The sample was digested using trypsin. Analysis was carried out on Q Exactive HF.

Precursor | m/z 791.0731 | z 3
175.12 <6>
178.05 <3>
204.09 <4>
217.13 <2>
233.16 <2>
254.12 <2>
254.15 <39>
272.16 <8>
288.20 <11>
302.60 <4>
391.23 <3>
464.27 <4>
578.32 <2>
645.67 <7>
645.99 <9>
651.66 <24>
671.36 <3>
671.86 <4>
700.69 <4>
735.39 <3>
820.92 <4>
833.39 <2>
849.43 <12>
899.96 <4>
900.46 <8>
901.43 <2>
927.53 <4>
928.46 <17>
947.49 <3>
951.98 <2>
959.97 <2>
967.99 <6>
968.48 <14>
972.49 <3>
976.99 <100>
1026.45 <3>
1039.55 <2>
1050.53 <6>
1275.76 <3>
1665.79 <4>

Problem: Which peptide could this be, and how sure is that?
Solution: GTLFPGTGGNQGEVESPLRGEIR (99%)

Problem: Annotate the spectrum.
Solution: 175.12 y1; 288.20 y2; 927.53 y8; 464.27 y8++; 578.32 y10++; 671.36 y12++; 735.39 y13++; 820.92 y15++; 849.43 y16++; 899.96 y17++; 928.46 y18++; 976.99 y19++; 1050.53 y20++; 700.69 y20+++; 272.16 b3; 1039.55 y9-NH3; 967.99 y19-H2O++; 968.48 y19-NH3++; 254.15 b3-H2O; 671.86 y12++ 13C; 900.46 y17++ 13C